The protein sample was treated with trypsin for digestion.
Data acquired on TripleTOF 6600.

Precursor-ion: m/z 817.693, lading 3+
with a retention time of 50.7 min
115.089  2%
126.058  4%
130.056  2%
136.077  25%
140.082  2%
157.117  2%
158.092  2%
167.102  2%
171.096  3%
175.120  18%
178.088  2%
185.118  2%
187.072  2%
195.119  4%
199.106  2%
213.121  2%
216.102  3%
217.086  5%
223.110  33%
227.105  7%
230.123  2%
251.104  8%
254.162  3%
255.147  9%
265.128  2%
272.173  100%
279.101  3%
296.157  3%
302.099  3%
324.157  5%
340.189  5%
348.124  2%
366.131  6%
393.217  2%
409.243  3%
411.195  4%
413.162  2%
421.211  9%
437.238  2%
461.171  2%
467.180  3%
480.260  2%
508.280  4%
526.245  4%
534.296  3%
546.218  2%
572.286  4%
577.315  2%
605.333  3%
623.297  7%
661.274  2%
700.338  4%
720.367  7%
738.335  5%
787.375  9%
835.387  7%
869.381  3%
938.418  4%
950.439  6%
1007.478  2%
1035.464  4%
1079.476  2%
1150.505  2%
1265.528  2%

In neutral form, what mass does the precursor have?
Take the m/z, subtract 1.00728, multiply what remains by 3, and you get 2450.057 Da.

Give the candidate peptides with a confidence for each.
* SYDTPPPELADDAEYSQANDPR, 0.99

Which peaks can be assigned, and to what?
272.173 y2; 223.110 a2; 136.077 Imm-Y; 175.120 y1; 421.211 internal PPPE; 255.147 y2-NH3; 787.375 y7; 251.104 b2; 227.105 internal PE; 366.131 b3; 950.439 y8; 324.157 internal PPE; 340.189 internal PEL; 572.286 y5; 508.280 internal PPELA; 700.338 y6; 534.296 internal PPPEL; 605.333 internal PPPELA; 254.162 y2-H2O; 302.099 internal ADD; 467.180 b4; 869.381 b8-H2O; 279.101 internal YD; 393.217 internal TPPP; 348.124 b3-H2O; 1150.505 y10; 437.238 internal PPEL; 1079.476 y9; 158.092 y1-NH3; 187.072 internal AD; 546.218 b5-H2O

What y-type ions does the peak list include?
y1, y2, y5, y6, y7, y8, y9 and y10.